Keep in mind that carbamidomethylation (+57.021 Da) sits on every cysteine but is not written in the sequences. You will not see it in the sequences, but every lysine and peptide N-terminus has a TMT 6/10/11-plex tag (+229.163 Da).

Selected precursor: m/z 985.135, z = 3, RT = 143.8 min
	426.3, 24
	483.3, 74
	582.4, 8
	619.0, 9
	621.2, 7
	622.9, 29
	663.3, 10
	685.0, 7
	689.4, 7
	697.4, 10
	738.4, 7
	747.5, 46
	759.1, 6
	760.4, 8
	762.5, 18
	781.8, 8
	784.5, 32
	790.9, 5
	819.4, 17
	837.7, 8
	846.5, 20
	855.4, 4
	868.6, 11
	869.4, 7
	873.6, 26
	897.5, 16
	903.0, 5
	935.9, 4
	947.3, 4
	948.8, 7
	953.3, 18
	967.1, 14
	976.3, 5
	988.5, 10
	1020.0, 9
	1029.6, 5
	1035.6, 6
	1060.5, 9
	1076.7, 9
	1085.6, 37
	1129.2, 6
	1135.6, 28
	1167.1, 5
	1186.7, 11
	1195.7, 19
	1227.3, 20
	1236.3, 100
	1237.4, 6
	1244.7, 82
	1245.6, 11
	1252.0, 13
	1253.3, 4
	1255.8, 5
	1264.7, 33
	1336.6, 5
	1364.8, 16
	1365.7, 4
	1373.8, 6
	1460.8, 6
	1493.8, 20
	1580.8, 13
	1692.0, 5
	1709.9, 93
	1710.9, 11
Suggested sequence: ASGEDALDFTQESEPSYISDVGPPGR (confident)
Backbone bonds with an ion: 17 of 25; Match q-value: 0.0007; Protein match: Nuclear pore complex protein Nup93 (NUP93, Q8N1F7); Position in protein: 150-175; Organism: Homo sapiens; Neutral mass: 2952.383 Da; Order taken from the database: A1-D5, P15-S16, P23-R26
Peaks accounted for:
426.3,y4
483.3,y5
582.4,y6
619.0,b10++
622.9,y12++
689.4,b5
697.4,y7
747.5,b12++
760.4,b6
781.8,b13-H2O++
784.5,y8
790.9,b13++
846.5,b14-H2O++
873.6,b7
897.5,y9
988.5,b8
1020.0,b17-H2O++
1060.5,y10
1076.7,b18-H2O++
1085.6,b18++
1129.2,b19++
1135.6,b9
1186.7,b20++
1227.3,b21-H2O++
1236.3,b21++
1244.7,y12
1245.6,y12 M+1
1264.7,b22++
1364.8,b11
1365.7,b11 M+1
1373.8,y13
1460.8,y14
1493.8,b12
1580.8,b13
1709.9,b14
1710.9,b14 M+1

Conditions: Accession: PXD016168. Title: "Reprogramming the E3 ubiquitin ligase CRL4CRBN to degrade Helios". Sample species: Homo sapiens. Digestion was done with trypsin. The instrument in this experiment was Orbitrap Fusion Lumos; ions were fragmented by CID. Fragment tolerance: 0.5 m/z.